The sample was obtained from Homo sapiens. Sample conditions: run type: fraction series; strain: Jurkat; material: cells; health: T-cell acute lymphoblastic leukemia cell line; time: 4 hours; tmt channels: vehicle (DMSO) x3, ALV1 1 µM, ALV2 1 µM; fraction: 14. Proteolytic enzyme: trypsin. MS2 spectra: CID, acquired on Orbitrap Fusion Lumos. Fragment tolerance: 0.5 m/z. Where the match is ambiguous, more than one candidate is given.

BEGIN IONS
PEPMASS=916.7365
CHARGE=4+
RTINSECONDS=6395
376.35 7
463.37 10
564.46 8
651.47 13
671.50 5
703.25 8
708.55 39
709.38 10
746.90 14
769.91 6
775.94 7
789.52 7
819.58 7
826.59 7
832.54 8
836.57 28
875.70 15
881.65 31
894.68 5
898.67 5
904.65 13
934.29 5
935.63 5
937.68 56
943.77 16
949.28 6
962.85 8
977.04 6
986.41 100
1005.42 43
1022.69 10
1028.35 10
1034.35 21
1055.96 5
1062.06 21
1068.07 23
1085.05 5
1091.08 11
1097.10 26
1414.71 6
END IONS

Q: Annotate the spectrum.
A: 376.35 y1 +K(tmt), 463.37 y2 +S, 564.46 y3 +T, 651.47 y4 +S, 708.55 y5 +G, 836.57 y6 +Q, 935.63 y7 +V, 1022.69 y8 +S, 789.52 b10^2, 894.68 b12^2 +PL, 671.50 b14^3 +HS, 746.90 b16^3 +II, 881.65 b20^3, 1414.71 b22^2 +SV, 943.77 b22^3, 986.41 b23^3 +Q, 1005.42 b24^3 +G, 1068.07 b26^3 +ST, 1097.10 b27^3 +S, 1034.35 b25^3 or y25-18^3, 709.38 y5+i

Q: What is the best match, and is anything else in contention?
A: (tmt)-STQTAEDK(tmt)EEPLHSIISSTESVQGSTSK(tmt)
Assignment confidence: confident, 99%

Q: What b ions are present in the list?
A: b10, b12, b14, b16, b20, b22, b23, b24, b26 and b27.

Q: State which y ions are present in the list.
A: y1, y2, y3, y4, y5, y6, y7 and y8.

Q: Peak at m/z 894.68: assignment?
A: The peak at m/z 894.68 comes from b12^2, that is, the first 12 residues (STQTAEDKEEPL), charge 2+.

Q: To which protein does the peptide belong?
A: Heat shock protein 75 kDa, mitochondrial (TRAP1, Q12931), residues 60 to 87.